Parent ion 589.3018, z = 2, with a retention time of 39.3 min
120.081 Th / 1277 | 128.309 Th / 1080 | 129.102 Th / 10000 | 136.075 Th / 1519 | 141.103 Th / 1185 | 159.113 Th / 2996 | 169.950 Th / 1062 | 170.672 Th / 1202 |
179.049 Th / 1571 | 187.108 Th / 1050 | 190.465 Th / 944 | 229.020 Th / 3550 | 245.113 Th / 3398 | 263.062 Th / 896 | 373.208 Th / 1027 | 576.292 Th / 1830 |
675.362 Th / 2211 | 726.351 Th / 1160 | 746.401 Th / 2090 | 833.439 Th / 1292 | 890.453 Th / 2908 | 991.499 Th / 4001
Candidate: SVTGSAVARAVC[Carbamidomethyl] (confidence 99%)
Mods: carbamidomethylation on C12 | Monoisotopic mass: 1176.5921 Da | Mass error: -2.6 ppm | Bonds covered: 7 of 11 | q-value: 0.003 | Protein: Clathrin coat assembly protein AP180 (SNAP91, O60641) | Protein positions: 16-27 | Species: Homo sapiens | Measured neutral mass: 1176.589 Da | Peptide ends: one end was not made by the enzyme | Order not fixed by the main ion series: S1-V2, A8-V11
Labelled peaks: 159.113 a2; 179.049 y1; 187.108 b2; 576.292 y5; 675.362 y6; 746.401 y7; 833.439 y8; 890.453 y9; 991.499 y10

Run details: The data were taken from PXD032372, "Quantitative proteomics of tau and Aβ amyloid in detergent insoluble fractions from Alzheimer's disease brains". The sample analysed here came from Homo sapiens. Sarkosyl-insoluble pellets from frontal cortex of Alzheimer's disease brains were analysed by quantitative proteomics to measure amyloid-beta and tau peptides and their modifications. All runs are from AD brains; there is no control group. Sample details: material: frontal cortex; clinical group: Alzheimer's disease. Protein digestion was performed with Lys-N. MS instrument: Orbitrap Eclipse | fragmentation: HCD.